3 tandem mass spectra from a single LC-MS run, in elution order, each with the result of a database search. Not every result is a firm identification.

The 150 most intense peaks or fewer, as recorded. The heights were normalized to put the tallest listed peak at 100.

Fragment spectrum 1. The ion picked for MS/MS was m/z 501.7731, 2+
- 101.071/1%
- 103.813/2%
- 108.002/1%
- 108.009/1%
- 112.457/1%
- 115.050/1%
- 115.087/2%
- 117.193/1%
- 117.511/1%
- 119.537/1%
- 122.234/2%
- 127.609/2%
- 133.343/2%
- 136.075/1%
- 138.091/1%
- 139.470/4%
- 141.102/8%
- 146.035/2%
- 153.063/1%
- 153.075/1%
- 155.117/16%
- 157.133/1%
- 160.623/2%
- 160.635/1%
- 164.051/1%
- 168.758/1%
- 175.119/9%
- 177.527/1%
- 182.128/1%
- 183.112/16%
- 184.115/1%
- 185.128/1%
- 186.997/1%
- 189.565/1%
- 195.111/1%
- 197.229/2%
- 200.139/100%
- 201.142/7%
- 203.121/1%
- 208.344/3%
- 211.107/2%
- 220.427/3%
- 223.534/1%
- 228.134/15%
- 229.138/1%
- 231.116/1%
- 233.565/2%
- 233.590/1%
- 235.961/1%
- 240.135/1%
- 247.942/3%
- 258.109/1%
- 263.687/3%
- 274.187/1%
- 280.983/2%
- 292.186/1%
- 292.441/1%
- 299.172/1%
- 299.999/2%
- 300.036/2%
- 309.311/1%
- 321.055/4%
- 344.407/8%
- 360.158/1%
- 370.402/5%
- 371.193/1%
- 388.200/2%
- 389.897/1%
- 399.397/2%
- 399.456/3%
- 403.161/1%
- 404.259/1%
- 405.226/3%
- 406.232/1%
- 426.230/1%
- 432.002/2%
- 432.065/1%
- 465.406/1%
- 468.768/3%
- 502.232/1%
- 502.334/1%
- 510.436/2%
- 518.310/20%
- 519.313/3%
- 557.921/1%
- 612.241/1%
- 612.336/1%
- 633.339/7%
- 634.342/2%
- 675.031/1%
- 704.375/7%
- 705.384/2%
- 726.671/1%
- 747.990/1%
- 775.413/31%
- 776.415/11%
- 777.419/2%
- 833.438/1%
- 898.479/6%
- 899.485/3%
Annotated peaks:
175.119  y(1) +R
274.187  y(2) +V
405.226  y(3) +M
518.310  y(4) +L
633.339  y(5) +D
704.375  y(6) +A
775.413  y(7) +A
228.134  b(2) +NI
299.172  b(3) +A
388.200  y(3)-NH3
211.107  b(2)-NH3
200.139  a(2)
157.133  int(IA-CO)
185.128  int(IA)
203.121  int(MV-CO)
231.116  int(MV)
258.109  int(AAD)
360.158  int(DLM)
371.193  int(IAAD)
201.142  a(2) 13C
229.138  b(2) 13C
406.232  y(3) 13C
519.313  y(4) 13C
634.342  y(5) 13C
705.384  y(6) 13C
776.415  y(7) 13C
777.419  y(7) 13C2
Peptide call: NIAADLMVR
Confidence: very high, 99%
Calculated monoisotopic mass: 1001.5328 Da; Precursor error: -1.1 ppm; Share of listed intensity explained: 61%; Source protein: Glycerol-3-phosphate acyltransferase (plsB, P58130)

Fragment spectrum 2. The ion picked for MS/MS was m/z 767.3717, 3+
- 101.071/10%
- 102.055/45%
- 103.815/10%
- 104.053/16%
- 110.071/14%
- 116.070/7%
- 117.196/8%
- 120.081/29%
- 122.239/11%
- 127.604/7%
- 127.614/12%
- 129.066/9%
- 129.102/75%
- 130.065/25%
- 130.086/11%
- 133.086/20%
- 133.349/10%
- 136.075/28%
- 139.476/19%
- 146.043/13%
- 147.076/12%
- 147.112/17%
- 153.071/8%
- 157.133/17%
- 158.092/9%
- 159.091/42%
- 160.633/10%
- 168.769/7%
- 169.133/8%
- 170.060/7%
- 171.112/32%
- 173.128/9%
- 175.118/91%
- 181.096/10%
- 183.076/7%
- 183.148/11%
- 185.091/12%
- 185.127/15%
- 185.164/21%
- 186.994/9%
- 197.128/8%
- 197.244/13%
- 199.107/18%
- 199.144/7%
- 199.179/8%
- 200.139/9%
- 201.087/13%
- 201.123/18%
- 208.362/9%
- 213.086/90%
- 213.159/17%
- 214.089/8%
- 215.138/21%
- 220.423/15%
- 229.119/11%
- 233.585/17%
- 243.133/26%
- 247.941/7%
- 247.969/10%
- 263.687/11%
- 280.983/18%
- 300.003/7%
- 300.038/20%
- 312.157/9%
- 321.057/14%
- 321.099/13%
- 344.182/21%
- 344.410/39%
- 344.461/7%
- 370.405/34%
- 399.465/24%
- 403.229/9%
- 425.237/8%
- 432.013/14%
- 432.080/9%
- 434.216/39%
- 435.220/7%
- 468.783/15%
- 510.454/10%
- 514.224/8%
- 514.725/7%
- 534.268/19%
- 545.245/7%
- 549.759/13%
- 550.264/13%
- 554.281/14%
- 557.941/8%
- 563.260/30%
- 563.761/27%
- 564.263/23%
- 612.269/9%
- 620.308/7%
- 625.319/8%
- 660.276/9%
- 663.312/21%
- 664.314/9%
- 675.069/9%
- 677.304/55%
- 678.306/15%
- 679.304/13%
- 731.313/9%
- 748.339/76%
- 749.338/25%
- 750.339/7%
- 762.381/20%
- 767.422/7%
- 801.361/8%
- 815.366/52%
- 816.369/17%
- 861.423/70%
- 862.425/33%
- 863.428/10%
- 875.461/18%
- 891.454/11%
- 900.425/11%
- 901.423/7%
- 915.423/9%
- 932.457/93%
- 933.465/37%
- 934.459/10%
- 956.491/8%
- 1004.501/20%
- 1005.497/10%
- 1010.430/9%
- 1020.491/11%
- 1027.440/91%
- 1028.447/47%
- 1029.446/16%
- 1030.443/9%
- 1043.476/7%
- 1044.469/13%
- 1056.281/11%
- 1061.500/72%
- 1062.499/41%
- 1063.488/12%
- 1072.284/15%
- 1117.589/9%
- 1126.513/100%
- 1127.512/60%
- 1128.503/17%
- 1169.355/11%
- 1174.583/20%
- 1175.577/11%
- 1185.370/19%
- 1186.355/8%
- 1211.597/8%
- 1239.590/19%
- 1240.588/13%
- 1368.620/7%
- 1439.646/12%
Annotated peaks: none made
Peptide call: unidentified

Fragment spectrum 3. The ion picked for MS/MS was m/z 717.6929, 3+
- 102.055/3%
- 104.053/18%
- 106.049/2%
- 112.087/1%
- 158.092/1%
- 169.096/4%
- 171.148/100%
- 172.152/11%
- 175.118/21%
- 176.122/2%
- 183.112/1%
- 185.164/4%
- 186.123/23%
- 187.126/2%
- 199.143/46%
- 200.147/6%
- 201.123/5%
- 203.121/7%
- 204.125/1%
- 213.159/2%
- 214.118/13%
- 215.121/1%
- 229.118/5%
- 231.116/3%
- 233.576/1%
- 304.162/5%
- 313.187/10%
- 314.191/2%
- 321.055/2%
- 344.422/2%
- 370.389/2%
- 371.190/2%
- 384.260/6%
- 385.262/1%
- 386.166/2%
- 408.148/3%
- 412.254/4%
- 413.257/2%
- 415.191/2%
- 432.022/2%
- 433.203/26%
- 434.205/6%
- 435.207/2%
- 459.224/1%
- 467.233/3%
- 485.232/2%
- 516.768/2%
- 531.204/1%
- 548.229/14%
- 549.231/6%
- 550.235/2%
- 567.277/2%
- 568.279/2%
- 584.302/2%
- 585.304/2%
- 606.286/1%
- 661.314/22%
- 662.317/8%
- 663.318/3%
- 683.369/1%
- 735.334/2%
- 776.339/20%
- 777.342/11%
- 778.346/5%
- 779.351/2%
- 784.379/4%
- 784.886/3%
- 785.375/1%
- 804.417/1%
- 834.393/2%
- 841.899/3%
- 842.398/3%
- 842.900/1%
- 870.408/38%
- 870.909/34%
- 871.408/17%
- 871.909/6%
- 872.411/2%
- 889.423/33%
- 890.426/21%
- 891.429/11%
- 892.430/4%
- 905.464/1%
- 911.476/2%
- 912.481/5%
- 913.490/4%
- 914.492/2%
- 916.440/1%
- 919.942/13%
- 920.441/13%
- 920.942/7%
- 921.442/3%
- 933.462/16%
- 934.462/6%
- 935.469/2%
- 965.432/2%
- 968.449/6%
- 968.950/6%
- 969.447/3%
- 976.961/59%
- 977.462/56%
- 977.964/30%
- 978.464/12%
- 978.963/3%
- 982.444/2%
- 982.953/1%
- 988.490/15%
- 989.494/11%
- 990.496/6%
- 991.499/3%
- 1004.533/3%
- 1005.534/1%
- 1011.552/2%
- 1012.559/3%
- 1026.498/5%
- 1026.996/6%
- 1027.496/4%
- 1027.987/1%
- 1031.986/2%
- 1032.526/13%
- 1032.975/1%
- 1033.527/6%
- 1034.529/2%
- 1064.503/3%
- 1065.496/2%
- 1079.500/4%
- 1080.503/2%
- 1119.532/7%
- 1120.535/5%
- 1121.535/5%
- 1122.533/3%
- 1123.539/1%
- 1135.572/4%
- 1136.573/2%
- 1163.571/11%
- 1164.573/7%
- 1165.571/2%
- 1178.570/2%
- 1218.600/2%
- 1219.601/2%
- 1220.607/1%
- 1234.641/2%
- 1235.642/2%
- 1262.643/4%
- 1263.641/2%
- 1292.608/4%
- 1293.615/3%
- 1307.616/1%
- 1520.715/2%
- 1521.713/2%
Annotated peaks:
175.118  y(1) +R
304.162  y(2) +E
433.203  y(3) +E
548.229  y(4) +D
661.314  y(5) +I
776.339  y(6) +D
889.423  y(7) +L
988.490  y(8) +V
1119.532  y(9) +M
1218.600  y(10) +V
784.379  y(13)²⁺ +VVE(na)
841.899  y(14)²⁺ +D
870.408  y(15)²⁺ +G
919.942  y(16)²⁺ +V
976.961  y(17)²⁺ +N
1026.498  y(18)²⁺ +V
199.143  b(2) +VV
313.187  b(3) +N
412.254  b(4) +V
584.302  b(6) +GD
683.369  b(7) +V
933.462  b(9) +VE(na)
1032.526  b(10) +V
1163.571  b(11) +M
1262.643  b(12) +V
158.092  y(1)-NH3
415.191  y(3)-H2O
531.204  y(4)-NH3
968.449  y(17)-NH3²⁺
567.277  b(6)-NH3
916.440  b(9)-NH3
171.148  a(2)
384.260  a(4)
905.464  a(9)
1004.533  a(10)
1135.572  a(11)
1234.641  a(12)
185.164  int(VL-CO)
186.123  int(VN-CO)
201.123  int(LD-CO)
203.121  int(VM-CO)
213.159  int(VL)
214.118  int(VN)
229.118  int(LD)
231.116  int(VM)
371.190  int(VGDV)
386.166  int(NVGD)
459.224  int(MVLD)
102.055  immonium E
104.053  immonium M
112.087  immonium R-NH3
172.152  a(2) 13C
176.122  y(1) 13C
187.126  int(VN-CO) 13C
200.147  b(2) 13C
204.125  int(VM-CO) 13C
215.121  int(VN) 13C
314.191  b(3) 13C
385.262  a(4) 13C
413.257  b(4) 13C
434.205  y(3) 13C
435.207  y(3) 13C2
549.231  y(4) 13C
550.235  y(4) 13C2
568.279  b(6)-NH3 13C
662.317  y(5) 13C
663.318  y(5) 13C2
777.342  y(6) 13C
778.346  y(6) 13C2
779.351  y(6) 13C3
784.886  y(13)²⁺ 13C
842.398  y(14)²⁺ 13C
842.900  y(14)²⁺ 13C2
870.909  y(15)²⁺ 13C
871.408  y(15)²⁺ 13C2
871.909  y(15)²⁺ 13C3
890.426  y(7) 13C
891.429  y(7) 13C2
892.430  y(7) 13C3
920.441  y(16)²⁺ 13C
920.942  y(16)²⁺ 13C2
921.442  y(16)²⁺ 13C3
934.462  b(9) 13C
935.469  b(9) 13C2
968.950  y(17)-NH3²⁺ 13C
969.447  y(17)-NH3²⁺ 13C2
977.462  y(17)²⁺ 13C
977.964  y(17)²⁺ 13C2
978.464  y(17)²⁺ 13C3
989.494  y(8) 13C
990.496  y(8) 13C2
991.499  y(8) 13C3
1005.534  a(10) 13C
1026.996  y(18)²⁺ 13C
1027.496  y(18)²⁺ 13C2
1033.527  b(10) 13C
1034.529  b(10) 13C2
1120.535  y(9) 13C
1121.535  y(9) 13C2
1122.533  y(9) 13C3
1136.573  a(11) 13C
1164.573  b(11) 13C
1165.571  b(11) 13C2
1219.601  y(10) 13C
1220.607  y(10) 13C2
1235.642  a(12) 13C
1263.641  b(12) 13C
Peptide call: VVNVGDVVEVMVLDIDEER with a sodium ion in place of a proton (+21.982 Da); the site is not settled
Confidence: high, 90%
Source protein: Small ribosomal subunit protein bS1 (rpsA, P0AG69)

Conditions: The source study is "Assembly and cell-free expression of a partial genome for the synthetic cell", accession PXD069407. A multicistronic plasmid carrying several genes relevant to a synthetic cell, forming a partial minimal genome, was expressed in the recombinant PURE cell-free system. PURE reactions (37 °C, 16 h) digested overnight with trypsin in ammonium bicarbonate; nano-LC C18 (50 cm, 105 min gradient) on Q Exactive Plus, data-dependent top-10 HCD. Conditions of this sample: material: cell-free expression reaction (PURE system); time: 16 h at 37 °C; extract: tryptic digest. Proteins were cut into peptides with trypsin.